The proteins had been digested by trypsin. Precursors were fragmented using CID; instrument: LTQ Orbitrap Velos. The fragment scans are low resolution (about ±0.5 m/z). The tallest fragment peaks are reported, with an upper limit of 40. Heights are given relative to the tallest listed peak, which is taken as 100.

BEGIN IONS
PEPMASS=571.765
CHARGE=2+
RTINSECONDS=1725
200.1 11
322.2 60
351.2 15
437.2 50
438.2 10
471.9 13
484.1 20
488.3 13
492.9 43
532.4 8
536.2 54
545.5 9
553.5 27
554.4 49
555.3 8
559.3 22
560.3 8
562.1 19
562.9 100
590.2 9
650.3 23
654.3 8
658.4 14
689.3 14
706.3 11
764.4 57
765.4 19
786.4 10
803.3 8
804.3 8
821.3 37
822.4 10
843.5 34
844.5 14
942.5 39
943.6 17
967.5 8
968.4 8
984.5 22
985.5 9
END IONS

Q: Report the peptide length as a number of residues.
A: 10 residues in total.

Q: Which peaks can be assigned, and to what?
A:
- 322.2: y2 +FR
- 437.2: y3 +D
- 536.2: y4 +V
- 650.3: y5 +N
- 764.4: y6 +N
- 984.5: y8 +GY
- 492.9: y8++
- 706.3: b7
- 821.3: b8 +D
- 967.5: y8-NH3
- 590.2: b6-NH3
- 689.3: b7-NH3
- 803.3: b8-H2O
- 804.3: b8-NH3
- 351.2: a4
- 562.9: p-H2O++
- 438.2: y3 iso1
- 765.4: y6 iso1
- 822.4: b8 iso1
- 985.5: y8 iso1

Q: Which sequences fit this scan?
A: ASGYNNVDFR
Reliability: 99%
Also possible: none in contention

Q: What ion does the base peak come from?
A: The annotation at m/z 562.9 is p-H2O++, which stands for the whole peptide after loss of water.

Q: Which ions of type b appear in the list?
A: b7 and b8.

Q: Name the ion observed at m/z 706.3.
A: You are looking at b7 at m/z 706.3, which corresponds to the first 7 residues (ASGYNNV), charge 1+.